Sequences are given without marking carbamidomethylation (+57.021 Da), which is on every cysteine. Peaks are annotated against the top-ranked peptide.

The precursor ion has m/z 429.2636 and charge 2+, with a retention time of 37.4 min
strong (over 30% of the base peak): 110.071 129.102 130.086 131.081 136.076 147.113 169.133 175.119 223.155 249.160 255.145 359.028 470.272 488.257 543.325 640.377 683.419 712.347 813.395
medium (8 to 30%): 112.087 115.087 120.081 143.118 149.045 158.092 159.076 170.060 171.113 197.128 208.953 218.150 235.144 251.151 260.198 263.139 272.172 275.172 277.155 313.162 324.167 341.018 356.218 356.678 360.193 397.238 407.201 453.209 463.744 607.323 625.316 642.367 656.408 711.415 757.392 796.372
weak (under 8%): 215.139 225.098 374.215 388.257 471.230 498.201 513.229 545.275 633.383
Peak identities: y1 +K 147.113, y2 +A 218.150, y3 +G 275.172, y4 +L 388.257, b4 470.272, b6 +LG 640.377, b7 +A 711.415, y1-H2O 129.102, y1-NH3 130.086, a7 683.419, Imm-R-NH3 112.087
ID: RAIELGAK
P(correct): 0.98
PTMs: none
Formula: C37H68N12O11
Calculated monoisotopic mass: 856.5131 Da
Precursor mass error: -0.5 ppm
Protein: Malonyl CoA-acyl carrier protein transacylase (fabD, A0A857DMF9)
Protein positions: 182-189
Species: Dehalobacter restrictus
Neutral mass: 856.513 Da
Termini: one end was not made by the enzyme
Residues whose order the peaks leave open: R1-E4

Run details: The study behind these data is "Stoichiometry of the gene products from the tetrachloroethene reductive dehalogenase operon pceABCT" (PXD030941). Biological source: Dehalobacter restrictus. Cleavage enzyme: trypsin. Recorded with HCD fragmentation (instrument: Orbitrap Exploris 480).